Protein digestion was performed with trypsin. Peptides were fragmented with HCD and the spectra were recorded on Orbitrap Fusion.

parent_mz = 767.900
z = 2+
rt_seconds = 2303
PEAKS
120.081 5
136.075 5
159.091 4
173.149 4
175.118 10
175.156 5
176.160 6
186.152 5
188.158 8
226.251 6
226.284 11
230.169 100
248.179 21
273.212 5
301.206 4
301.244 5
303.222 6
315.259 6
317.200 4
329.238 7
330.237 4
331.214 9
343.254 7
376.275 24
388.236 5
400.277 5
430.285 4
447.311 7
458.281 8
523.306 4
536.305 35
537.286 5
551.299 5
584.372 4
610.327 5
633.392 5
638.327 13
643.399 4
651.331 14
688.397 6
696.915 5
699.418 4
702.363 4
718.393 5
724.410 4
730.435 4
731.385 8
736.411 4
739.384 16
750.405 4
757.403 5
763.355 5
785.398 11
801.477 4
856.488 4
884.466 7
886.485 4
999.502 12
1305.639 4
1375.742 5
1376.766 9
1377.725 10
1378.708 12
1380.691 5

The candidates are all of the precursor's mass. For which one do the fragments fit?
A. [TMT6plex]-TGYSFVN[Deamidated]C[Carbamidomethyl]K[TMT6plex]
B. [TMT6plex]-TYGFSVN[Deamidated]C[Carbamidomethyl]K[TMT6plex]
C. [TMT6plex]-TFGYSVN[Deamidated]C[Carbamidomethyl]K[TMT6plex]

Answer: A, [TMT6plex]-TGYSFVN[Deamidated]C[Carbamidomethyl]K[TMT6plex]. b and y ions with a match: 11 for A, 9 for B and 8 for C.

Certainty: very strong
Ion assignments: {"y1 +K[TMT6plex]": 376.275, "y2 +C[Carbamidomethyl]": 536.305, "y3 +N[Deamidated]": 651.331, "y4 +V": 750.405, "b1 +[TMT6plex]-T": 331.214, "b2 +G": 388.236, "b3 +Y": 551.299, "b4 +S": 638.327, "b5 +F": 785.398, "b6 +V": 884.466, "b7 +N[Deamidated]": 999.502, "a1": 303.222, "a3": 523.306, "a5": 757.403, "immonium F": 120.081, "immonium Y": 136.075, "cleaved tag": 230.169}